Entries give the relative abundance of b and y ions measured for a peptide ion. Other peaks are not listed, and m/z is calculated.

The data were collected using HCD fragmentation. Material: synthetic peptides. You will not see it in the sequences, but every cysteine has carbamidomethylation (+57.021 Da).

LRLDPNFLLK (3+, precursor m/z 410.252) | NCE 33
• Masse 147.113 Int. 260 [y1]
• Masse 249.655 Int. 60 [b4^2]
• Masse 260.197 Int. 290 [y2]
• Masse 270.192 Int. 170 [b2]
• Masse 298.182 Int. 20 [b5^2]
• Masse 366.226 Int. 20 [y6^2]
• Masse 373.281 Int. 130 [y3]
• Masse 383.277 Int. 80 [b3]
• Masse 498.303 Int. 1000 [b4]
• Masse 520.349 Int. 130 [y4]
• Masse 595.356 Int. 120 [b5]
• Masse 634.392 Int. 50 [y5]
• Masse 709.399 Int. 170 [b6]
• Masse 731.445 Int. 20 [y6]
• Masse 856.468 Int. 20 [b7]

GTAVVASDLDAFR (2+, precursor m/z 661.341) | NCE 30
• Masse 159.076 Int. 40 [b2]
• Masse 175.119 Int. 170 [y1]
• Masse 230.114 Int. 180 [b3]
• Masse 322.187 Int. 30 [y2]
• Masse 329.182 Int. 450 [b4]
• Masse 393.224 Int. 150 [y3]
• Masse 428.250 Int. 90 [b5]
• Masse 447.719 Int. 10 [y8^2]
• Masse 497.254 Int. 10 [y9^2]
• Masse 499.287 Int. 30 [b6]
• Masse 508.251 Int. 60 [y4]
• Masse 621.336 Int. 180 [y5]
• Masse 736.362 Int. 130 [y6]
• Masse 814.430 Int. 10 [b9]
• Masse 823.394 Int. 520 [y7]
• Masse 894.432 Int. 1000 [y8]
• Masse 929.457 Int. 10 [b10]
• Masse 993.500 Int. 840 [y9]
• Masse 1092.568 Int. 90 [y10]
• Masse 1163.605 Int. 30 [y11]

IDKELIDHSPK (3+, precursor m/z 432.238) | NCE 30
• Masse 147.113 Int. 167 [y1]
• Masse 229.118 Int. 222 [b2]
• Masse 234.632 Int. 111 [y4^2]
• Masse 244.166 Int. 259 [y2]
• Masse 292.145 Int. 74 [y5^2]
• Masse 331.198 Int. 259 [y3]
• Masse 348.687 Int. 56 [y6^2]
• Masse 357.213 Int. 56 [b3]
• Masse 405.229 Int. 56 [y7^2]
• Masse 468.257 Int. 278 [y4]
• Masse 469.751 Int. 93 [y8^2]
• Masse 482.759 Int. 56 [b8^2]
• Masse 486.256 Int. 204 [b4]
• Masse 526.275 Int. 74 [b9^2]
• Masse 533.798 Int. 389 [y9^2]
• Masse 583.283 Int. 426 [y5]
• Masse 591.312 Int. 1000 [y10^2]
• Masse 599.340 Int. 259 [b5]
• Masse 696.367 Int. 278 [y6]
• Masse 809.452 Int. 278 [y7]
• Masse 827.451 Int. 56 [b7]
• Masse 938.494 Int. 278 [y8]

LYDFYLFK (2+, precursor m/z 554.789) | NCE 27
• Masse 147.113 Int. 40 [y1]
• Masse 277.155 Int. 160 [b2]
• Masse 294.181 Int. 110 [y2]
• Masse 392.182 Int. 70 [b3]
• Masse 407.265 Int. 60 [y3]
• Masse 498.247 Int. 20 [y7^2]
• Masse 539.250 Int. 70 [b4]
• Masse 570.329 Int. 60 [y4]
• Masse 702.313 Int. 20 [b5]
• Masse 717.397 Int. 150 [y5]
• Masse 832.424 Int. 1000 [y6]
• Masse 995.487 Int. 420 [y7]

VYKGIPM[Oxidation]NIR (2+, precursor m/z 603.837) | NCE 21
• Masse 175.119 Int. 60 [y1]
• Masse 263.139 Int. 120 [b2]
• Masse 391.234 Int. 110 [b3]
• Masse 448.255 Int. 110 [b4]
• Masse 472.771 Int. 1000 [y8^2]
• Masse 554.303 Int. 260 [y9^2]
• Masse 561.340 Int. 580 [b5]
• Masse 646.334 Int. 940 [y5]
• Masse 759.418 Int. 60 [y6]
• Masse 805.428 Int. 50 [b7]
• Masse 816.440 Int. 590 [y7]
• Masse 944.535 Int. 150 [y8]

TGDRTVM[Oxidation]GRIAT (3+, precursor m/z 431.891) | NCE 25
• Masse 120.066 Int. 70 [y1]
• Masse 159.076 Int. 50 [b2]
• Masse 266.130 Int. 10 [b5^2]
• Masse 315.664 Int. 30 [b6^2]
• Masse 332.676 Int. 20 [y6^2]
• Masse 389.182 Int. 20 [b7^2]
• Masse 495.743 Int. 30 [b9^2]
• Masse 510.785 Int. 50 [y9^2]
• Masse 517.309 Int. 140 [y5]
• Masse 531.252 Int. 40 [b5]
• Masse 552.285 Int. 30 [b10^2]
• Masse 568.298 Int. 340 [y10^2]
• Masse 587.803 Int. 230 [b11^2]
• Masse 596.809 Int. 1000 [y11^2]
• Masse 630.321 Int. 60 [b6]
• Masse 664.345 Int. 170 [y6]

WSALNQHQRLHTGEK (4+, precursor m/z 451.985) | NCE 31
• Masse 147.113 Int. 430 [y1]
• Masse 274.119 Int. 50 [b2]
• Masse 276.155 Int. 50 [y2]
• Masse 286.145 Int. 20 [y5^2]
• Masse 333.177 Int. 170 [y3]
• Masse 369.200 Int. 70 [y9^3]
• Masse 412.220 Int. 30 [b10^3]
• Masse 420.738 Int. 120 [y7^2]
• Masse 434.225 Int. 340 [y4]
• Masse 449.901 Int. 140 [y11^3]
• Masse 458.240 Int. 30 [b4]
• Masse 484.767 Int. 320 [y8^2]
• Masse 487.595 Int. 460 [y12^3]
• Masse 491.588 Int. 30 [b12^3]
• Masse 511.274 Int. 370 [y13^3]
• Masse 540.285 Int. 490 [y14^3]
• Masse 553.297 Int. 710 [y9^2]
• Masse 553.610 Int. 130 [b14^3]
• Masse 561.284 Int. 30 [b9^2]
• Masse 571.283 Int. 120 [y5]
• Masse 572.283 Int. 60 [b5]
• Masse 617.326 Int. 270 [y10^2]
• Masse 617.826 Int. 150 [b10^2]
• Masse 674.347 Int. 1000 [y11^2]
• Masse 684.367 Int. 70 [y6]
• Masse 700.341 Int. 20 [b6]
• Masse 730.889 Int. 710 [y12^2]
• Masse 736.879 Int. 170 [b12^2]
• Masse 766.408 Int. 60 [y13^2]
• Masse 840.469 Int. 40 [y7]
• Masse 968.527 Int. 30 [y8]
• Masse 1105.586 Int. 30 [y9]

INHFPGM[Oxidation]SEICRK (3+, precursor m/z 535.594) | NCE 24
• Masse 228.134 Int. 273 [b2]
• Masse 288.668 Int. 45 [y4^2]
• Masse 365.193 Int. 318 [b3]
• Masse 396.705 Int. 91 [y6^2]
• Masse 407.189 Int. 45 [b7^2]
• Masse 463.245 Int. 136 [y3]
• Masse 512.262 Int. 182 [b4]
• Masse 547.260 Int. 864 [y9^2]
• Masse 576.329 Int. 182 [y4]
• Masse 620.794 Int. 727 [y10^2]
• Masse 666.336 Int. 45 [b6]
• Masse 689.324 Int. 1000 [y11^2]
• Masse 705.371 Int. 91 [y5]
• Masse 729.834 Int. 45 [b12^2]
• Masse 746.345 Int. 182 [y12^2]
• Masse 792.403 Int. 182 [y6]
• Masse 1093.513 Int. 91 [y9]